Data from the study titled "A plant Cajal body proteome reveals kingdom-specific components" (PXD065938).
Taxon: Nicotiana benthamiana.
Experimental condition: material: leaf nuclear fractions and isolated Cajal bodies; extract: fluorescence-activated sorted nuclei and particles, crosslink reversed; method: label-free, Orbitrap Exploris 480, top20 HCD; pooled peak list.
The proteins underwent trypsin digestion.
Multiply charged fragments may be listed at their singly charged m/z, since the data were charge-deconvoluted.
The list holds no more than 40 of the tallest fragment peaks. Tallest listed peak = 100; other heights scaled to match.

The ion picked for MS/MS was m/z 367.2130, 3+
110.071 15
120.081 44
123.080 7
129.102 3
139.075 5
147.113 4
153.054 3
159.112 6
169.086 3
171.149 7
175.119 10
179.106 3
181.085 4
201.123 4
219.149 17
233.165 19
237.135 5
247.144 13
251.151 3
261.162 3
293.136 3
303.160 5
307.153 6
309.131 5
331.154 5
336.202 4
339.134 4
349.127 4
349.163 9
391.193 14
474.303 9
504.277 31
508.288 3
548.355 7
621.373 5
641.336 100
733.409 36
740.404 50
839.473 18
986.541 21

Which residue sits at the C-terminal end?
R, arginine.

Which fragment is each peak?
175.12 = y1, 391.19 = y3, 504.28 = y4, 641.34 = y5, 740.40 = y6, 839.47 = y7, 986.54 = y8, 261.16 = b2, 233.17 = a2, 201.12 = int LS, 219.15 = int FV-CO, 237.14 = int VH, 247.14 = int FV, 251.15 = int HL, 336.20 = int VVH, 110.07 = Imm-H, 120.08 = Imm-F

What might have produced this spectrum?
{"LFVVHLSER": 0.99}

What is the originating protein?
Pre-mRNA cleavage factor Im 25 kDa subunit (LOC104246755, A0A1U7Y9Y6, Nicotiana sylvestris), residues 145 to 153; it is shared, with other genes numbering 1.